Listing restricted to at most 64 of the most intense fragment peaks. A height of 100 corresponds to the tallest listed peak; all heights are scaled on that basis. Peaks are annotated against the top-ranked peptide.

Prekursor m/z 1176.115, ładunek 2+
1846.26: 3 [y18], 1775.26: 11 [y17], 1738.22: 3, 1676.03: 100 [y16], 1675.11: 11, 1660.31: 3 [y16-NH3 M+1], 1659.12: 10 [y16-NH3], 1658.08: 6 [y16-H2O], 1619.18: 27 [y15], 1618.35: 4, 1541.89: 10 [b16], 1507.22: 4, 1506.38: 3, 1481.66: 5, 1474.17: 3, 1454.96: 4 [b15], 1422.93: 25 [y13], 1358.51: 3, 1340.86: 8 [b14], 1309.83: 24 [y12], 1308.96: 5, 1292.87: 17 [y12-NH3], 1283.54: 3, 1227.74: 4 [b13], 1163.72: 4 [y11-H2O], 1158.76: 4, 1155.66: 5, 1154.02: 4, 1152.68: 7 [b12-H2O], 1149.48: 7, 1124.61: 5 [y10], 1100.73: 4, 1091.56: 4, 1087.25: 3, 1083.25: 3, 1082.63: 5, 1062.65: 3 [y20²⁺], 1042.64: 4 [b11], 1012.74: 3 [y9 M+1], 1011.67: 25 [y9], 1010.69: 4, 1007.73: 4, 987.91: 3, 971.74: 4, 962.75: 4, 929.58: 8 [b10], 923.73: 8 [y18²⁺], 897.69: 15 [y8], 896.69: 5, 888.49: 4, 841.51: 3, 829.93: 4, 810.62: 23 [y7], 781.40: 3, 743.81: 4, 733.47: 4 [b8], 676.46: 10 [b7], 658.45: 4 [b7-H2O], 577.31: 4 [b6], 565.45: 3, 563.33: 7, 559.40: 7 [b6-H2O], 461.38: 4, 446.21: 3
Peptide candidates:
1) LGGYDAVGPVLQGLNSPVNDLSR(+10.01) (confident)
Molecular formula: C96[13C]6H165N25[15N]4O34
Bonds covered: 11 of 22
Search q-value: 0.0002
Source protein: Phosphate acetyltransferase (pta, P65862)
Position in protein: 286-308
Residues the ladder does not order: L1-G3, Y4-D5, P9-V10, Q12-G13, P17-R23

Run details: Sample species: Staphylococcus aureus subsp. aureus str. Newman. Protease for the digest: trypsin. Fragments were measured at unit resolution, so match them within 0.5 m/z.